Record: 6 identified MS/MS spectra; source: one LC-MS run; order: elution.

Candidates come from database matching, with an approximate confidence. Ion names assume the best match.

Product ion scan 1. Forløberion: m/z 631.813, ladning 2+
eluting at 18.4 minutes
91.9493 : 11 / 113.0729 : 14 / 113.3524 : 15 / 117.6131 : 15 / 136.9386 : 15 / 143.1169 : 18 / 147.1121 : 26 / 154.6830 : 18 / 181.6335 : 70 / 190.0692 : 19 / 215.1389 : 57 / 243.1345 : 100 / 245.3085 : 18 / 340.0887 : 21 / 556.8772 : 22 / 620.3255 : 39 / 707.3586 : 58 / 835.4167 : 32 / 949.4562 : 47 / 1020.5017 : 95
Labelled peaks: 147.1121 -> y(1), 215.1389 -> a(2), 243.1345 -> b(2), 620.3255 -> y(6), 707.3586 -> y(7), 835.4167 -> y(8), 949.4562 -> y(9), 1020.5017 -> y(10)
Peptide call: IEANQSGSEVTK
Estimated probability: 0.99
Also possible: none in contention

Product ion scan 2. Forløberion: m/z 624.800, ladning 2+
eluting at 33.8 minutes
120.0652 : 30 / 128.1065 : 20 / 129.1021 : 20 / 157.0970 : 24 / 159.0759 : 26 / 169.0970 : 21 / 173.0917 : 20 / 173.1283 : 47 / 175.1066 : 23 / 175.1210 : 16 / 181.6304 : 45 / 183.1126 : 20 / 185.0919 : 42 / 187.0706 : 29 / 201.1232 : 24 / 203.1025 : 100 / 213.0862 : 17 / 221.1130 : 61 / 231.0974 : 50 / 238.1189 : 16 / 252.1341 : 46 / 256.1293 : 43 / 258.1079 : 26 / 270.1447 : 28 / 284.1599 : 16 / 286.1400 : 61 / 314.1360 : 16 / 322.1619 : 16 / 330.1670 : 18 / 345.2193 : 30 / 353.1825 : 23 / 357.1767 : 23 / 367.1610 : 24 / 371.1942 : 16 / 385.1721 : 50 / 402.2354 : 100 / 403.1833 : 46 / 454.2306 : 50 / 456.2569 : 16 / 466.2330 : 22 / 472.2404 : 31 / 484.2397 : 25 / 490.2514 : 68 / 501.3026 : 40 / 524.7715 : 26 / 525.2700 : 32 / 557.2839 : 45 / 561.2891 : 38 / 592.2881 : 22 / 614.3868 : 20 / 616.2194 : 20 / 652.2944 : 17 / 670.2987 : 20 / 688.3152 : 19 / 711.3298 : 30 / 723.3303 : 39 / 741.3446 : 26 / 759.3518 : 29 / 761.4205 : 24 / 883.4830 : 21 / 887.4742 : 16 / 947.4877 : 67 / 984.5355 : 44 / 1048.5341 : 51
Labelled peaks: 120.0652 -> y(1), 173.0917 -> b(2), 203.1025 -> y(2)-18, 221.1130 -> y(2), 252.1341 -> int(PAT-18), 256.1293 -> b(3)-18, 258.1079 -> int(GEA), 270.1447 -> int(PAT), 286.1400 -> int(EVG), 322.1619 -> y(3), 330.1670 -> int(TEV), 357.1767 -> int(VGEA), 371.1942 -> int(PATT), 385.1721 -> b(4)-18, 403.1833 -> b(4), 472.2404 -> y(5)-18, 484.2397 -> b(5)-18, 490.2514 -> y(5), 561.2891 -> y(6), 670.2987 -> b(7)-18, 688.3152 -> b(7), 741.3446 -> b(8)-18, 759.3518 -> b(8)
Peptide call: ATTEVGEAPATTT
Estimated probability: 0.99
Also possible: none in contention

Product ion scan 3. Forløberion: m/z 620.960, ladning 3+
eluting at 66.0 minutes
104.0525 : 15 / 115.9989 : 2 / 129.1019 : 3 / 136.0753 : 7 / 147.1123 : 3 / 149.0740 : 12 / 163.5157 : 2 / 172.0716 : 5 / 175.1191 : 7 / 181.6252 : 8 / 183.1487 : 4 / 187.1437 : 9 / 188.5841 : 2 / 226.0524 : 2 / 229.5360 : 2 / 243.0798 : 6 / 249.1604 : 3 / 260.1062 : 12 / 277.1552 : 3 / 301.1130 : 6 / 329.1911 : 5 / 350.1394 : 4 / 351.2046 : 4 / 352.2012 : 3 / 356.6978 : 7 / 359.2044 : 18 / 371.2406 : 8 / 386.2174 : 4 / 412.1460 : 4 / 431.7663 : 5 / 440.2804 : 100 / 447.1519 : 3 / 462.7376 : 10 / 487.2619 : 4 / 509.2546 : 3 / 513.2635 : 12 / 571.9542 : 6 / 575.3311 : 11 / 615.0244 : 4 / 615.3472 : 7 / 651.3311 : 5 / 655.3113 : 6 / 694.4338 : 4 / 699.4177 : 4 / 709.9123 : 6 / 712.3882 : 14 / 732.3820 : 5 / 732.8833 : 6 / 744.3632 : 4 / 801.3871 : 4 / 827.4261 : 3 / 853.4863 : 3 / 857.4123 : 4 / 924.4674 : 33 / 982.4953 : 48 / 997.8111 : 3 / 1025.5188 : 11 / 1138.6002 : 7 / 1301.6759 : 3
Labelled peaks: 104.0525 -> imm M, 136.0753 -> imm Y, 175.1191 -> y(1), 243.0798 -> b(2)-17, 260.1062 -> b(2), 301.1130 -> int(NGE), 356.6978 -> y(6)^2, 371.2406 -> y(3), 462.7376 -> y(8)^2, 513.2635 -> y(9)^2, 575.3311 -> y(5), 651.3311 -> y(11)^2, 712.3882 -> y(6), 744.3632 -> y(13)^2, 801.3871 -> y(14)^2, 827.4261 -> y(7), 924.4674 -> y(8), 1025.5188 -> y(9), 1138.6002 -> y(10), 1301.6759 -> y(11)
Peptide call: MQNGEYLTPDHGFPVR
Estimated probability: 0.99
Also possible: none in contention

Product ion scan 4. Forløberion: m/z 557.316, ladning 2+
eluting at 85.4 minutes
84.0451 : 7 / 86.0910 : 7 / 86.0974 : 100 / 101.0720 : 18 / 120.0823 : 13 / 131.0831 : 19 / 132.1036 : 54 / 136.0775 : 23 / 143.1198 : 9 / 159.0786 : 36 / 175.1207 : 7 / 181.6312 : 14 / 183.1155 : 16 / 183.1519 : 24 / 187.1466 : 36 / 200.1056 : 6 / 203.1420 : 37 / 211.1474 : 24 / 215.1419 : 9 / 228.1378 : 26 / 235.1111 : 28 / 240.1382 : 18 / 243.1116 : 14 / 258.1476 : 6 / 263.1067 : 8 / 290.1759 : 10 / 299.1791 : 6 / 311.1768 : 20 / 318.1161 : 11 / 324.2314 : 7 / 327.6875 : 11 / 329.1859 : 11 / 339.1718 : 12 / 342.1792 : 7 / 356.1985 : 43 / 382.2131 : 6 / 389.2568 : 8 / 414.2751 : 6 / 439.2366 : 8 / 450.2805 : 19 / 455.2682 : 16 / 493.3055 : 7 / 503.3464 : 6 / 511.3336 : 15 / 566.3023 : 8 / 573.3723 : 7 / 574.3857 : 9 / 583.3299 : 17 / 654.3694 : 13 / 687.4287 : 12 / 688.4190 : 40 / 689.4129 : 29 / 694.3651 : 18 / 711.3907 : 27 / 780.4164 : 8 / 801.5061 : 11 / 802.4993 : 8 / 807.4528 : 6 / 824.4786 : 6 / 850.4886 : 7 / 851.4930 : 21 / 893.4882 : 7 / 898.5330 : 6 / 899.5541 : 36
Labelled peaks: 84.0451 -> imm Q-17, 86.0974 -> imm L/I, 101.0720 -> imm Q, 132.1036 -> y(1), 203.1420 -> y(2), 228.1378 -> b(2), 240.1382 -> int(GLS-18), 258.1476 -> int(GLS), 290.1759 -> y(3), 329.1859 -> int(AGLS), 339.1718 -> b(3)-17, 356.1985 -> b(3), 455.2682 -> b(4), 566.3023 -> b(5)-17, 583.3299 -> b(5), 654.3694 -> b(6), 694.3651 -> b(7)-17, 711.3907 -> b(7), 807.4528 -> b(8)-17, 824.4786 -> b(8)
Peptide call: LNQVQAGLSAL
Estimated probability: 0.99
Also possible: none in contention

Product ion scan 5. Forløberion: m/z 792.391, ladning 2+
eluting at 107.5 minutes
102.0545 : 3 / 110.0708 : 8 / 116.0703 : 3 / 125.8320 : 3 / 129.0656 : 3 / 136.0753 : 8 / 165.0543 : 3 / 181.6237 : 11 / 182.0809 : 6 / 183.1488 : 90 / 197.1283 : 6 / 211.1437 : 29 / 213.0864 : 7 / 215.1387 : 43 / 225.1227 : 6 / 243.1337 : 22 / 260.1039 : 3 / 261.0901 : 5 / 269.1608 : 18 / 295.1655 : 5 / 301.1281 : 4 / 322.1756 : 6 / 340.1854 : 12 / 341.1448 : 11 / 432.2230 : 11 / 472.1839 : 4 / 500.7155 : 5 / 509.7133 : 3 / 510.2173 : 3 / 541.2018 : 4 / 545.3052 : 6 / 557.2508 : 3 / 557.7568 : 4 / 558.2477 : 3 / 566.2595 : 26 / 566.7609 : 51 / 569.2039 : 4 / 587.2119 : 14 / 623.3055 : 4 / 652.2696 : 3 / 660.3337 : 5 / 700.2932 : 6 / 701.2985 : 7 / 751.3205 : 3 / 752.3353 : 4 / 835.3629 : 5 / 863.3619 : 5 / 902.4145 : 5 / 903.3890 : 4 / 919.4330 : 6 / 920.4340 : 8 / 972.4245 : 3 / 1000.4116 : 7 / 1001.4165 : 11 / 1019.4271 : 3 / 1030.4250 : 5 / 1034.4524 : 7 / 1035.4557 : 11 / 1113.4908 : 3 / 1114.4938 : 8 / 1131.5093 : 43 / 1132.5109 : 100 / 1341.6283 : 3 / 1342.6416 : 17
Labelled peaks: 102.0545 -> a(1), 110.0708 -> imm H, 136.0753 -> imm Y, 215.1387 -> a(2), 225.1227 -> b(2)-18, 243.1337 -> b(2), 269.1608 -> y(2), 322.1756 -> b(3)-18, 340.1854 -> b(3), 341.1448 -> int(PDQ), 432.2230 -> y(3), 472.1839 -> int(PDQM), 545.3052 -> y(4), 557.2508 -> y(9)-18^2, 566.2595 -> y(9)^2, 587.2119 -> int(PDQMD), 660.3337 -> y(5), 700.2932 -> int(PDQMDI), 902.4145 -> y(7)-17, 919.4330 -> y(7), 1034.4524 -> y(8), 1113.4908 -> y(9)-18, 1114.4938 -> y(9)-17, 1131.5093 -> y(9)
Peptide call: EIPIPDQMDIYHL
Estimated probability: 0.99
Also possible: none in contention

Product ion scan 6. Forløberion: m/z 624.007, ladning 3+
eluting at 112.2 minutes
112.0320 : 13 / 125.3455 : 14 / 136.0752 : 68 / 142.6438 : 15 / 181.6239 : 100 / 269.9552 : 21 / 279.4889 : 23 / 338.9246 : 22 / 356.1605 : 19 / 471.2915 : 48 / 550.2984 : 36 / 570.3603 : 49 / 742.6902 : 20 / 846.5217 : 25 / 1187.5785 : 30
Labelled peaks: 136.0752 -> imm Y, 471.2915 -> y(5), 550.2984 -> b(5), 570.3603 -> y(6), 846.5217 -> y(8), 1187.5785 -> b(10)
Peptide call: DLAHLPFTEYLVGPIGK
Estimated probability: 0.90
Also possible: none in contention

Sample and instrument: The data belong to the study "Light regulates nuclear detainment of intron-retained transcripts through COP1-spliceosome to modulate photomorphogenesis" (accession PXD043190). The sample under study is from Arabidopsis thaliana. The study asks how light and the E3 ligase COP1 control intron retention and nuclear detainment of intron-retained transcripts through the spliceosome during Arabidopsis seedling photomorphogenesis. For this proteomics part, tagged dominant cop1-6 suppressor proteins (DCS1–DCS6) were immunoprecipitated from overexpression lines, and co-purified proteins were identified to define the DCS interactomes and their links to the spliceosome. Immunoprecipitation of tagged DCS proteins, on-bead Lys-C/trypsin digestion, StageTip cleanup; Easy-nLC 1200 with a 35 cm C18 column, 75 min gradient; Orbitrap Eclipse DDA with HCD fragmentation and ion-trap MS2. Conditions of this sample: genotype: DCS2 overexpression (YFP tag); treatment: immunoprecipitation bait DCS2 (YFP tag). Protease used: trypsin. Method used for fragmentation: HCD.